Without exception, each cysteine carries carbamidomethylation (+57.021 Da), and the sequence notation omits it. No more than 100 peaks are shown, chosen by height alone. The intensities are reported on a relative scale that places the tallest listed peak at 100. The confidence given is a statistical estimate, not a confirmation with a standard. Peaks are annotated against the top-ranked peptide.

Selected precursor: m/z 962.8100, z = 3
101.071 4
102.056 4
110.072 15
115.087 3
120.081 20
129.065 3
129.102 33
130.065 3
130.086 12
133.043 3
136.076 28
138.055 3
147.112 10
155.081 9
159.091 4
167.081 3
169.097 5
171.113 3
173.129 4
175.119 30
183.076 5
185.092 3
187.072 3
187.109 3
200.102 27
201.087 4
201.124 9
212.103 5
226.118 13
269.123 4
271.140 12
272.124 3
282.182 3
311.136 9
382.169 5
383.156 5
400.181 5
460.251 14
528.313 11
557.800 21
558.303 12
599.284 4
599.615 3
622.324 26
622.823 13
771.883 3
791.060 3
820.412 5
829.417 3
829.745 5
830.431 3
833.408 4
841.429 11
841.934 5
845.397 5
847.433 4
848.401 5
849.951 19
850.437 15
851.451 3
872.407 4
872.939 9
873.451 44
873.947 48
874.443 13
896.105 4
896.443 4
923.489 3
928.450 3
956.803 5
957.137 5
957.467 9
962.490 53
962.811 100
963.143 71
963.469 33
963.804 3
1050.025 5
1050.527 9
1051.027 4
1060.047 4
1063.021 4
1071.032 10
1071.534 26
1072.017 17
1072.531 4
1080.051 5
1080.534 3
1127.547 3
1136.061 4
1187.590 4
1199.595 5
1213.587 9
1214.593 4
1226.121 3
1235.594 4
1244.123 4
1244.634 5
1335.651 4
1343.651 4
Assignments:
mz,ion
175.12,y1 +R
460.25,y4 +VGE
845.40,y8
557.80,y10^2+ +LR
622.32,y11^2+ +E
849.95,y15^2+
1080.05,y19^2+
1343.65,y24^2+
896.11,y24^3+
200.10,b2 +AQ
271.14,b3 +A
400.18,b4 +E
599.28,b6 +AQ
1213.59,b22^2+
841.43,y15-17^2+
1071.03,y19-18^2+
1071.53,y19-17^2+
1199.60,y21-17^2+
183.08,b2-17
382.17,b4-18
383.16,b4-17
956.80,prec-17^3+
272.12,int. AEA
101.07,Imm-Q
102.06,Imm-E
120.08,Imm-F
558.30,y10^2+ iso1
622.82,y11^2+ iso1
841.93,y15-17^2+ iso1
896.44,y24^3+ iso1
957.14,prec-17^3+ iso1
957.47,prec-17^3+ iso2
Assignment: AQAEAQQPTFDALRDELRGAQEVGER via the M+1 peak (90%)
Modifications: none | Elemental formula: C120H193N39O44 | Calculated mass: 2884.4064 Da | Share of listed intensity explained: 31% | Protein: Plectin (PLEC, Q15149) | Position in protein: 1274-1299

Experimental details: This one is from Homo sapiens. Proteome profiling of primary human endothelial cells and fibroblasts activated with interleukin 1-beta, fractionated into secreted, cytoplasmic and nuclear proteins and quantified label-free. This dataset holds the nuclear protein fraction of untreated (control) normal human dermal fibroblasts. Experimental condition: material: primary fibroblasts; treatment: untreated control; extract: nuclear protein fraction; method: LC-MS/MS Q Exactive, data-dependent, label-free. Digestion was done with trypsin. Fragmentation: HCD.